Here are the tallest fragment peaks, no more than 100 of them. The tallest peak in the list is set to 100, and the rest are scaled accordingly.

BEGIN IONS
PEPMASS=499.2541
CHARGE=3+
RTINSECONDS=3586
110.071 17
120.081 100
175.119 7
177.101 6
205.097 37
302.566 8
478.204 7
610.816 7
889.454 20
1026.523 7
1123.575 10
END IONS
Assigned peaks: 175.119 y(1) +R | 478.204 y(4) +GMD | 889.454 y(9) | 1026.523 y(10) +H | 1123.575 y(11) +P | 610.816 y(12)^2 +P | 205.097 b(2) +FG | 177.101 a(2) | 110.071 Imm-H | 120.081 Imm-F
Assignment: FGAPPHGGIALGMDR (prob. 99%)
Modified residues: none; Formula: C66H102N20O18S; Monoisotopic mass: 1494.7402 Da; Matched intensity: 97%; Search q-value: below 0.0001

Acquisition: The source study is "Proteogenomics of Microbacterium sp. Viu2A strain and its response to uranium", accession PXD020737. The sample is from Microbacterium sp. The sample: strain: Viu2A. The peptides result from digestion with trypsin. MS/MS acquired on Q Exactive HF.